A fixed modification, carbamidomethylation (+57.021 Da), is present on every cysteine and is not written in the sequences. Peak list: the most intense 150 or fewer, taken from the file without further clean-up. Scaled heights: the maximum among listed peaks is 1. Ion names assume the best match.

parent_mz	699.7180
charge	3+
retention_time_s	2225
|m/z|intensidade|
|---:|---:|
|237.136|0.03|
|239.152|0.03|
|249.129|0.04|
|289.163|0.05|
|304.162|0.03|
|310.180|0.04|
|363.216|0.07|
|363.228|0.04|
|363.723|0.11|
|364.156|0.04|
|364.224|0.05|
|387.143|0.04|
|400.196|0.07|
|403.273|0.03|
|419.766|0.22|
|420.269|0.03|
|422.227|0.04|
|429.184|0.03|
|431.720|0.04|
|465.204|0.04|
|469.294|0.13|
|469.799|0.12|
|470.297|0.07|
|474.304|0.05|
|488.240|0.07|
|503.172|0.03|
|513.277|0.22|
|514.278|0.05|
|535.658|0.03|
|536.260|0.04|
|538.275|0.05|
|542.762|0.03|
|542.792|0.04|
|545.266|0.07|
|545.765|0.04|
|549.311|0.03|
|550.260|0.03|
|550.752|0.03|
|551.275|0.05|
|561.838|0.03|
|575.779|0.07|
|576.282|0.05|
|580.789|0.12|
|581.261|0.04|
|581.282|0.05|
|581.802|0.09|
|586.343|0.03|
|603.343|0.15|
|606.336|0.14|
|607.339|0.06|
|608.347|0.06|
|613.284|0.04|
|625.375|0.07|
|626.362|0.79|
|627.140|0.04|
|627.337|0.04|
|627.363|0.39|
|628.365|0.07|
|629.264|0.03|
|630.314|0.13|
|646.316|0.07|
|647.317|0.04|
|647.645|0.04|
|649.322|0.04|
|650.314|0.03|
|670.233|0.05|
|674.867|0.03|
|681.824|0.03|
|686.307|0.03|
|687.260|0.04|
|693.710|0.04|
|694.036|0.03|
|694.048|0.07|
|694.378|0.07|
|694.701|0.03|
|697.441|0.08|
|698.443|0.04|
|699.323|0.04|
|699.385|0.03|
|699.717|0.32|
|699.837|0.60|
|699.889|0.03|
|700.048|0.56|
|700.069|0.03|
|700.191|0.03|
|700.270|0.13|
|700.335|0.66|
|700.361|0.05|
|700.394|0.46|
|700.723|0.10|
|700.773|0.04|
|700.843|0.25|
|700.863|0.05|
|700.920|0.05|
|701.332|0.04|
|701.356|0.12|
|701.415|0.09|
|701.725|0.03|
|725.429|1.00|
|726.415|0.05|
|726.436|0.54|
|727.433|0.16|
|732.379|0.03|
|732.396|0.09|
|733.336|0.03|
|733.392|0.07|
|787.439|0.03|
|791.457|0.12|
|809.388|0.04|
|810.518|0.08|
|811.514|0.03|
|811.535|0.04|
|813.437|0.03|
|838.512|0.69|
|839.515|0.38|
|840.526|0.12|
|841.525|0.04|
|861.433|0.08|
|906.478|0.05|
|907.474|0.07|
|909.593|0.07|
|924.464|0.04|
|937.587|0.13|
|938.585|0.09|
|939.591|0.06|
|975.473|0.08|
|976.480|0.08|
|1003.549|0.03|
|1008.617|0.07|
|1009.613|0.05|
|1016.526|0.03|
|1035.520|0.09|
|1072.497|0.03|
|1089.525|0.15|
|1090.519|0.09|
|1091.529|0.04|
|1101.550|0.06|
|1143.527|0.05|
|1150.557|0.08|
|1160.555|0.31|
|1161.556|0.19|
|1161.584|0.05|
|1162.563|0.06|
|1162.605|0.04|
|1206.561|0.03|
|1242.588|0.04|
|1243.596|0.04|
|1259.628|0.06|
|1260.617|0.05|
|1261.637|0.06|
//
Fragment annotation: -
Assignment: no confident match

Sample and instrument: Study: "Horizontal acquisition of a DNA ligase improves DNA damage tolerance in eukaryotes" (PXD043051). This one is from Adineta vaga. Sample details: material: whole animal soluble protein extract. Proteins were proteolysed with trypsin. MS instrument: timsTOF Pro.